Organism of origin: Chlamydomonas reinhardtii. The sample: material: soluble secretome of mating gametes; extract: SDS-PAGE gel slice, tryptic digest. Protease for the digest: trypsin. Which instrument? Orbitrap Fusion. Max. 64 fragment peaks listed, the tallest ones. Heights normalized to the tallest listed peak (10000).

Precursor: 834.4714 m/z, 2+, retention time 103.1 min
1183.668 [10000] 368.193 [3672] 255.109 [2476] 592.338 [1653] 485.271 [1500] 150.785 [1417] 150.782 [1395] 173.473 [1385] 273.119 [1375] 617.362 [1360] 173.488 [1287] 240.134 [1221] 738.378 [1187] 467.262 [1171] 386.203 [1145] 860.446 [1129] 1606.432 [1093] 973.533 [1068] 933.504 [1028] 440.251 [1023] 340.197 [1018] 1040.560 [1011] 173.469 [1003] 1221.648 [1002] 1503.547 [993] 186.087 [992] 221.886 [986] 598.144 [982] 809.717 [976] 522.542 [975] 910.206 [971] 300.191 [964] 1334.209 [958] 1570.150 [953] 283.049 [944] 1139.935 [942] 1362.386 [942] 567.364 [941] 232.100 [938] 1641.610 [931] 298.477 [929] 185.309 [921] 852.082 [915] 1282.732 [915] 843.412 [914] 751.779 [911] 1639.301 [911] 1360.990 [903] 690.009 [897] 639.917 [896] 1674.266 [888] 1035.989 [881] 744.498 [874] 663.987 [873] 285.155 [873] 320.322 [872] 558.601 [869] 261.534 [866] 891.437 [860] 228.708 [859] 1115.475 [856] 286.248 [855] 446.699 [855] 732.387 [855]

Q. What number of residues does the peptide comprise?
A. Length: 16 residues.

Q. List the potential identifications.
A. GQSLVPLLQDGNLVSK, 0.99

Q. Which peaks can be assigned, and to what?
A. 186.087 b2, 255.109 b3-H2O, 273.119 b3, 285.155 int. GNL, 300.191 int. SLV, 368.193 b4-H2O, 386.203 b4, 467.262 b5-H2O, 485.271 b5, 592.338 y11²⁺, 617.362 y6, 732.387 y7, 843.412 y8-NH3, 860.446 y8, 973.533 y9, 1183.668 y11, 1282.732 y12